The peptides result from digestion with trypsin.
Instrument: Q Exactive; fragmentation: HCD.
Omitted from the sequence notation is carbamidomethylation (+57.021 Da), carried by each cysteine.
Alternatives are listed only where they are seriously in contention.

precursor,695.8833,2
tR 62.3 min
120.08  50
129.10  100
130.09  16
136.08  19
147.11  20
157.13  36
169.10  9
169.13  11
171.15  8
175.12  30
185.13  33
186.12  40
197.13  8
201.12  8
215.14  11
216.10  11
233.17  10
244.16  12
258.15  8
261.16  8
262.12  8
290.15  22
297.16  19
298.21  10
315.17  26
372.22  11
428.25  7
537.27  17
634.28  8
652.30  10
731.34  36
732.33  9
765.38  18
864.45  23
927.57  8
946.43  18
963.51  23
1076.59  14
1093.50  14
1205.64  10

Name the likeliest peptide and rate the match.
GKEIVVLDNFEK
Match probability: 0.99
Other candidates: n/a

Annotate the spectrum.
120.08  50 Imm-F
129.10  100 y1-H2O+
130.09  16 y1-NH3+
136.08  19 unknown
147.11  20 y1+
157.13  36 unknown
169.10  9 b2-NH3+
169.13  11 unknown
171.15  8 unknown
175.12  30 unknown
185.13  33 unknown
186.12  40 b2+
197.13  8 unknown
201.12  8 unknown
215.14  11 unknown
216.10  11 unknown
233.17  10 unknown
244.16  12 unknown
258.15  8 y2-H2O+
261.16  8 unknown
262.12  8 int. NF
290.15  22 unknown
297.16  19 b3-H2O+
298.21  10 unknown
315.17  26 b3+
372.22  11 unknown
428.25  7 b4+
537.27  17 y4+
634.28  8 y5-H2O+
652.30  10 y5+
731.34  36 unknown
732.33  9 unknown
765.38  18 y6+
864.45  23 y7+
927.57  8 unknown
946.43  18 unknown
963.51  23 y8+
1076.59  14 y9+
1093.50  14 unknown
1205.64  10 y10+

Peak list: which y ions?
y1, y4, y5, y6, y7, y8, y9 and y10.

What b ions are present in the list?
b2, b3 and b4.

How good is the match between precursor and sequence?
m/z calculated: 695.8825. Resulting error: +1.2 ppm.

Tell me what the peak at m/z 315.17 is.
m/z 315.17 is identified as b3+, representing the first 3 residues (GKE), charge 1+.